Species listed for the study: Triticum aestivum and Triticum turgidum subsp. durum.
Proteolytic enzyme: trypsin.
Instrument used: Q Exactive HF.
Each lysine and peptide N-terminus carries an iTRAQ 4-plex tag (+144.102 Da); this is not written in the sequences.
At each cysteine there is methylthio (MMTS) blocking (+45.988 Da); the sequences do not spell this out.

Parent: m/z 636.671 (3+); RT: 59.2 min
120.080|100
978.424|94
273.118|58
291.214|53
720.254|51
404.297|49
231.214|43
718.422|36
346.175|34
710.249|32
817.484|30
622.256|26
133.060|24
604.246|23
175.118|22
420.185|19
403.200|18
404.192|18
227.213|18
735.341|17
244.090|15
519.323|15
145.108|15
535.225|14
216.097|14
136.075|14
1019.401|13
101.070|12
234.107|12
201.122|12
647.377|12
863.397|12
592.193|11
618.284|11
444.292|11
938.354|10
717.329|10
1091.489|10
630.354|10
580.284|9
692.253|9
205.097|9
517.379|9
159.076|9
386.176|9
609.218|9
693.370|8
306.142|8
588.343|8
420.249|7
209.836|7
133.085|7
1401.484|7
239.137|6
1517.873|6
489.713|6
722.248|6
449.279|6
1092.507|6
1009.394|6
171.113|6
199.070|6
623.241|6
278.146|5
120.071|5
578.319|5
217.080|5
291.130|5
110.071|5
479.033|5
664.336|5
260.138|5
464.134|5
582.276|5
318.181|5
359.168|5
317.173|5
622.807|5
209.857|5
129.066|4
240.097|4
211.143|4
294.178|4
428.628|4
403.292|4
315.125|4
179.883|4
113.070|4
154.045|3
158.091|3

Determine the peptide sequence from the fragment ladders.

The precursor has m/z 636.671 and charge 3+, which gives a neutral mass of 1906.991 Da.

Start at 19.018 (water plus a proton) and follow the y series from the C-terminus:
y1 291.214: +272.196 = K(+144.10)
y2 404.297: +113.083 = L/I
y3 519.323: +115.026 = D
y4 647.377: +128.054 = Q
y5 718.422: +71.045 = A
y6 817.484: +99.062 = V
How far from the last y ion to MH+? 1090.51 = a gap (residues unknown)

Take a proton (1.007) as the start and read the b series from the N-terminus:
b ion 404.192: +403.185 = a gap (could be M + Q, after taking off the terminal +144.10, in either order)
b ion 535.225: +131.033 = M
b ion 622.256: +87.031 = S
b ion 735.341: +113.085 = L/I
b ion 863.397: +128.056 = Q
b ion 978.424: +115.027 = D

Across the two ladders, b 978.424 to the complement of y 817.484: 113.10 = L/I

These singly charged ions give only part of the sequence: [403.185]MSLQDLVAQDLK. L stands for leucine or isoleucine, which have the same mass.

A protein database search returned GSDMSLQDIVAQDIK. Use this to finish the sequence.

(+144.10)-GSD accounts for the 403.185 gap (calc. 403.182).
The peptide's calculated mass is 1906.991 Da.

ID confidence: almost certain, 99%
Annotation: 101.070 immonium Q | 145.108 intact tag | 291.214 y1 | 315.125 int AQD | 386.176 b3-H2O | 404.192 b3 | 404.297 y2 | 519.323 y3 | 535.225 b4 | 578.319 y9-H2O²⁺ | 604.246 b5-H2O | 622.256 b5 | 630.354 y4-NH3 | 647.377 y4 | 717.329 b6-H2O | 718.422 y5 | 735.341 b6 | 817.484 y6 | 863.397 b7 | 978.424 b8